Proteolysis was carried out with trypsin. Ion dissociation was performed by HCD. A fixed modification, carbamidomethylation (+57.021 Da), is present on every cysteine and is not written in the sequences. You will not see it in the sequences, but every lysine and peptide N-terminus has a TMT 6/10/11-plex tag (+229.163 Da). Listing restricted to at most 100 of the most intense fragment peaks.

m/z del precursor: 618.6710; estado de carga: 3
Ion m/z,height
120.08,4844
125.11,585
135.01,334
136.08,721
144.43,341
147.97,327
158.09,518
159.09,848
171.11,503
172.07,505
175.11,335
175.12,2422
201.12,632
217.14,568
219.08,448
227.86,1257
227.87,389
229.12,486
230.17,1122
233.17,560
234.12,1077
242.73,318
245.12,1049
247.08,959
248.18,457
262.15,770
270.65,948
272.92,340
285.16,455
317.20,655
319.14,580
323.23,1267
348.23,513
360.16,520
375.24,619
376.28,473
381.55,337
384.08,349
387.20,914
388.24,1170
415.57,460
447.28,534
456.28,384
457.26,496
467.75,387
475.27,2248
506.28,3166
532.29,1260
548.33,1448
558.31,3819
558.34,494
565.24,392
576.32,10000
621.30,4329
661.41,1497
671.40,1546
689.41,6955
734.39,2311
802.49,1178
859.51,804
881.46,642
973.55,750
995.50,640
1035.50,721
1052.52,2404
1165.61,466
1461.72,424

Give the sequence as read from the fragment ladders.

The precursor appears at m/z 618.6710 with charge 3+; its neutral mass is 1852.991 Da.

Start at 19.018 (water plus a proton) and follow the y series from the C-terminus:
y1 175.12: +156.10 = R
y2 262.15: +87.03 = S
y3 375.24: +113.09 = L/I
y4 506.28: +131.04 = M
y5 621.30: +115.02 = D
y6 734.39: +113.09 = L/I
y7 881.46: +147.07 = F
y8 995.50: +114.04 = N
y9 1052.52: +57.02 = G
y10 1165.61: +113.09 = L/I
Interval from the last y ion to the full peptide (MH+): 688.39 = residues left unassigned

Start at 1.007 (a proton) and follow the b series from the N-terminus:
b1 317.20: +316.19 = S with the terminal +229.16
b2 388.24: +71.04 = A
b3 475.27: +87.03 = S
b4 576.32: +101.05 = T
b5 689.41: +113.09 = L/I
b6 802.49: +113.08 = L/I
b7 859.51: +57.02 = G
b8 973.55: +114.04 = N

SASTIIGNFIDMISR, calculated mass 1852.992 Da, is the peptide that was matched. The ladders do not distinguish L from I.

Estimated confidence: secure, 99%
Interpreted peaks:
| m/z | ion |
|---|---|
| 175.12 | y1+ |
| 262.15 | y2+ |
| 375.24 | y3+ |
| 506.28 | y4+ |
| 621.30 | y5+ |
| 734.39 | y6+ |
| 881.46 | y7+ |
| 995.50 | y8+ |
| 1052.52 | y9+ |
| 1165.61 | y10+ |
| 317.20 | b1+ |
| 388.24 | b2+ |
| 475.27 | b3+ |
| 576.32 | b4+ |
| 689.41 | b5+ |
| 802.49 | b6+ |
| 859.51 | b7+ |
| 973.55 | b8+ |
| 158.09 | y1-NH3+ |
| 245.12 | y2-NH3+ |
| 1035.50 | y9-NH3+ |
| 457.26 | b3-H2O+ |
| 558.31 | b4-H2O+ |
| 671.40 | b5-H2O+ |
| 447.28 | a3+ |
| 548.33 | a4+ |
| 661.41 | a5+ |
| 171.11 | int. IG |
| 172.07 | int. GN |
| 201.12 | int. IS |
| 219.08 | int. DM-CO |
| 229.12 | int. ID |
| 247.08 | int. DM |
| 285.16 | int. IGN |
| 319.14 | int. GNF |
| 360.16 | int. IDM |
| 120.08 | immonium F |
| 230.17 | intact tag |